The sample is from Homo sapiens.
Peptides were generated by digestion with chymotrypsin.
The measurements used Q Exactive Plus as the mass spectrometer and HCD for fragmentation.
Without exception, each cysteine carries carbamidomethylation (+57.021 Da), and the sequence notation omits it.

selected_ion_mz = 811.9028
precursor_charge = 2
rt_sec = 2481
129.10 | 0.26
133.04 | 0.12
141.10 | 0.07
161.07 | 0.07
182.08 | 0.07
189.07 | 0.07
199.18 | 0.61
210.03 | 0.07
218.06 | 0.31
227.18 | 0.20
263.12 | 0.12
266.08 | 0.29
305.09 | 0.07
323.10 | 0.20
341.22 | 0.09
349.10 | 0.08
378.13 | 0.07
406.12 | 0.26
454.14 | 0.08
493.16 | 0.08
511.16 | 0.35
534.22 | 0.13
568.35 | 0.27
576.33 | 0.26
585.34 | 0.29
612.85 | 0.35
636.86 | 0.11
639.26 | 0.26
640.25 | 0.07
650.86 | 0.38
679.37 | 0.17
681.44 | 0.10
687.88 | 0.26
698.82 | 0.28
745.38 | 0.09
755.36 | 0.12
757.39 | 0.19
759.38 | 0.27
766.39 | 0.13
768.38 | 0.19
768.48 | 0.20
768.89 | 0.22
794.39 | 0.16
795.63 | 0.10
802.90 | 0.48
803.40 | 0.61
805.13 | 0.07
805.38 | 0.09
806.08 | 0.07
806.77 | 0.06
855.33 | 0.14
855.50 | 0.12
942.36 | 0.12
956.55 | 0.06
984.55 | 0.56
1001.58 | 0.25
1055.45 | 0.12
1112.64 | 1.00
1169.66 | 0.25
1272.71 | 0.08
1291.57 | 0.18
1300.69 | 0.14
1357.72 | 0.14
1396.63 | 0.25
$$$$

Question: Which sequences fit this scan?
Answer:
1. LINARLSSEKGMGCS - near certain, 99%

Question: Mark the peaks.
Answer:
| m/z | ion |
|---|---|
| 133.04 | immonium C(cam) |
| 161.07 | internal-GM-CO |
| 189.07 | internal-GM |
| 199.18 | a2 |
| 218.06 | internal-GC |
| 227.18 | b2 |
| 266.08 | y2 |
| 305.09 | y3-H2O |
| 323.10 | y3 |
| 341.22 | b3 |
| 349.10 | internal-MGC |
| 406.12 | internal-GMGC |
| 454.14 | y4 |
| 493.16 | y5-H2O |
| 511.16 | y5 |
| 568.35 | b5 |
| 576.33 | b11-H2O++ |
| 585.34 | b11++ |
| 639.26 | y6 |
| 650.86 | b12++ |
| 679.37 | b13++ |
| 681.44 | b6 |
| 698.82 | y13++ |
| 755.36 | y14++ |
| 759.38 | b14++ |
| 768.48 | b7 |
| 802.90 | parent-H2O++ |
| 803.40 | parent-NH3++ |
| 855.33 | y8 |
| 855.50 | b8 |
| 942.36 | y9 |
| 956.55 | a9 |
| 984.55 | b9 |
| 1055.45 | y10 |
| 1112.64 | b10 |
| 1169.66 | b11 |
| 1272.71 | a12 |
| 1300.69 | b12 |
| 1357.72 | b13 |
| 1396.63 | y13 |